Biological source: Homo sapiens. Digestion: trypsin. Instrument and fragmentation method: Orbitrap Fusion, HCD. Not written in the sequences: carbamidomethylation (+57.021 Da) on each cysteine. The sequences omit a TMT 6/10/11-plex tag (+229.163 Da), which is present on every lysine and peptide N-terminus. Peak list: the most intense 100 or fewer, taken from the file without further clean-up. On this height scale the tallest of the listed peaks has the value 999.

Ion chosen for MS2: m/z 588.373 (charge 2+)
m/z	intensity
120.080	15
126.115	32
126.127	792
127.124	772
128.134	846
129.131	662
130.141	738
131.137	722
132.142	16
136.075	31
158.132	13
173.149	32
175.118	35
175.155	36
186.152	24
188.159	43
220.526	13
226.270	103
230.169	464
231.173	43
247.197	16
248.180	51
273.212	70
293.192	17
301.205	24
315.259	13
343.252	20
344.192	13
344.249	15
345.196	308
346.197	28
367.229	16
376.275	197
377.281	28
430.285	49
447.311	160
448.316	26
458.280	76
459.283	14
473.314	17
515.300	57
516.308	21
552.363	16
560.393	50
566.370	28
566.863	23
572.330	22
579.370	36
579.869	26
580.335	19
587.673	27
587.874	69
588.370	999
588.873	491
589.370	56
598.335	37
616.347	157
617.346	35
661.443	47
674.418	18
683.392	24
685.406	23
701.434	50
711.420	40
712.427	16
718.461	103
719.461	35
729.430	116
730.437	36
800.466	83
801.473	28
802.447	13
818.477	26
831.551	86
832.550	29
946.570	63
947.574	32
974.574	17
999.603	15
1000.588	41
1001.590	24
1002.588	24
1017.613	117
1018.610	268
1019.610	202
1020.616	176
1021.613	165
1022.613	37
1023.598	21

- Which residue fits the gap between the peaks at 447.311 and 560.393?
  They sit 113.082 apart, and that matches leucine or isoleucine (L/I) (residue mass 113.084).

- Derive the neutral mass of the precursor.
  In daltons, 1174.731, from (m/z − 1.00728) × 2.

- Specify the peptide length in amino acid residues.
  7 amino acid residues.

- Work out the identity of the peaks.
  126.115 = tag reporter; 126.127 = tag reporter; 127.124 = tag reporter; 128.134 = tag reporter; 129.131 = tag reporter; 130.141 = tag reporter; 131.137 = tag reporter; 132.142 = tag reporter 13C; 230.169 = intact tag; 231.173 = intact tag 13C; 345.196 = b1; 346.197 = b1 13C; 376.275 = y1; 377.281 = y1 13C; 430.285 = a2; 447.311 = y2; 448.316 = y2 13C; 458.280 = b2; 459.283 = b2 13C; 515.300 = b3; 516.308 = b3 13C; 560.393 = y3; 579.370 = precursor-H2O^2; 579.869 = precursor-H2O^2 13C; 588.370 = precursor^2; 588.873 = precursor^2 13C; 589.370 = precursor^2 13C2; 598.335 = b4-H2O; 616.347 = b4; 617.346 = b4 13C; 661.443 = y4; 701.434 = y5-NH3; 711.420 = b5-H2O; 712.427 = b5-H2O 13C; 718.461 = y5; 719.461 = y5 13C; 729.430 = b5; 730.437 = b5 13C; 800.466 = b6; 801.473 = b6 13C; 831.551 = y6; 832.550 = y6 13C

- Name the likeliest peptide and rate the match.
  N[Deamidated]LGTIAK (prob. 0.99)

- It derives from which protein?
  Heat shock protein HSP 90-alpha A2 (HSP90AA2P, Q14568), residues 106 to 112; it is shared, with other genes numbering 4.

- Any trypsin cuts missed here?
  Zero missed sites.